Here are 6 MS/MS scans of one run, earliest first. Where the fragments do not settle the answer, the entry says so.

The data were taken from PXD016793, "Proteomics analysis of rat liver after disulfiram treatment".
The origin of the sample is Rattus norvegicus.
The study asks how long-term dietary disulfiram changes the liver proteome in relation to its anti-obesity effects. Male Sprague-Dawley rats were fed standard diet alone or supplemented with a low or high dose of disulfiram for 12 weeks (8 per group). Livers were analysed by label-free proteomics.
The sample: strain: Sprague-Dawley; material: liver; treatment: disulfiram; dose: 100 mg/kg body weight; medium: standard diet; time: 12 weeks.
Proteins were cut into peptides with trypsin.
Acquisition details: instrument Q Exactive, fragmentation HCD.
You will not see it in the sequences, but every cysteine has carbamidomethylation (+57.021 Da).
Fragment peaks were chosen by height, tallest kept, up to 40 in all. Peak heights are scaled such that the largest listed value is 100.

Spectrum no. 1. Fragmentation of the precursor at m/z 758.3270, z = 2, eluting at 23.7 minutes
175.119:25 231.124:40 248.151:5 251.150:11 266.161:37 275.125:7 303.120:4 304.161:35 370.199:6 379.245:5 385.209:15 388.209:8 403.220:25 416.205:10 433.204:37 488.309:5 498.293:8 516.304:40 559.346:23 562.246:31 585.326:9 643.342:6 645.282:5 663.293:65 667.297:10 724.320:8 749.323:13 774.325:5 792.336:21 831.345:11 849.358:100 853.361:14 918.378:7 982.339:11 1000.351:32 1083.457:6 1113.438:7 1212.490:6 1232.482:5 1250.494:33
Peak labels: none made
Rank 1: none found

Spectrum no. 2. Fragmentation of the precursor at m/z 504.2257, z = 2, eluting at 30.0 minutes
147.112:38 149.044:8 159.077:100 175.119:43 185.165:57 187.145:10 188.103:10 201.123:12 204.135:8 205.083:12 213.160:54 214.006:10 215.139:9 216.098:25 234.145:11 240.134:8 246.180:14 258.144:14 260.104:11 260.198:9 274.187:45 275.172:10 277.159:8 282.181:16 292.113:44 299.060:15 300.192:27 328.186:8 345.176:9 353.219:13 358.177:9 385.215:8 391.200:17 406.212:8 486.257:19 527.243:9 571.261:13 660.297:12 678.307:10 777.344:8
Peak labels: none made
Rank 1: unidentified

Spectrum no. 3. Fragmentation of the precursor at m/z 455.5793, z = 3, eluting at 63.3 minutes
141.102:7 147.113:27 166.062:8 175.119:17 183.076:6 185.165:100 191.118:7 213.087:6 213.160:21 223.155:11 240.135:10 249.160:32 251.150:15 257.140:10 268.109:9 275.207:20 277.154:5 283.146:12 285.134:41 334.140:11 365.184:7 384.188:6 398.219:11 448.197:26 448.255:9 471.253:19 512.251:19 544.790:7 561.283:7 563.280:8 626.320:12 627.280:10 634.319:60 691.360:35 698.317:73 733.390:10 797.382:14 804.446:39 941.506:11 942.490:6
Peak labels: 147.11 -> y1 +K; 626.32 -> y11^2; 512.25 -> b5-H2O
Rank 1: LQSSNHPNNLLK 0.35; or something unlisted 0.65
Likely interfering peptide: LVADFM(ox)AK [z=2] - 213.16 -> b2; 365.18 -> y3; 627.28 -> y5; 698.32 -> y6; 797.38 -> y7

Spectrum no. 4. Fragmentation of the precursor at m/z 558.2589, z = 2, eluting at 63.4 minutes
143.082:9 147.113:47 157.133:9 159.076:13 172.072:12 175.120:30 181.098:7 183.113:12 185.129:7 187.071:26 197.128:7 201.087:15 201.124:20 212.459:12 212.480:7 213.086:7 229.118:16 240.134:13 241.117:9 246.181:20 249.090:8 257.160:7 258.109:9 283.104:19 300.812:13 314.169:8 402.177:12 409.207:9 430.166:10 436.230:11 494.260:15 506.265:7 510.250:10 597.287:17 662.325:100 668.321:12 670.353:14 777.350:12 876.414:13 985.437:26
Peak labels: 147.11 -> y1 +K; 409.21 -> y3 +FD; 510.25 -> y4 +T; 597.29 -> y5 +S; 668.32 -> y6 +A; 187.07 -> b2 +EG; 283.10 -> b3-H2O; 159.08 -> a2
Rank 1: EGNFASTFDK 0.85; or something unlisted 0.15

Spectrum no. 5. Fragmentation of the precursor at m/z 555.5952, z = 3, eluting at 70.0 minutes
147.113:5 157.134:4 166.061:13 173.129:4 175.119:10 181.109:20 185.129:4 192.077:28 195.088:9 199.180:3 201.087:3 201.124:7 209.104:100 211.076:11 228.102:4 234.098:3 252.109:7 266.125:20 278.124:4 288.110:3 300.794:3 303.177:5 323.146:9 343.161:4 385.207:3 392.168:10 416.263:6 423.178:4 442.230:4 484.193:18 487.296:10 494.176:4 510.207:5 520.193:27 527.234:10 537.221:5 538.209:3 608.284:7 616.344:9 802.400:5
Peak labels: 175.12 -> y1 +R; 616.34 -> y5
Rank 1: EGFYM(ox)YIETSRPR 0.25; or something unlisted 0.75

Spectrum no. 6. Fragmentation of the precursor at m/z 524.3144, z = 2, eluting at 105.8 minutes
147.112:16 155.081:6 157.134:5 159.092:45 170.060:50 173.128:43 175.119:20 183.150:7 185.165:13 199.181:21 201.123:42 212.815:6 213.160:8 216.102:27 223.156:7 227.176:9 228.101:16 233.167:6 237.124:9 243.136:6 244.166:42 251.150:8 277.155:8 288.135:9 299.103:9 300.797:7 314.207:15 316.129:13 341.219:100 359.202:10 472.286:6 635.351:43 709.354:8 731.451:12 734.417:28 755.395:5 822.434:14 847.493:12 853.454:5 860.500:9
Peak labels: 175.12 -> y1 +R; 734.42 -> y6; 847.49 -> y7 +L; 201.12 -> b2 +VT; 314.21 -> b3 +L; 359.20 -> y6-NH3^2; 173.13 -> a2
Rank 1: VTLGLFELR 0.25; or something unlisted 0.75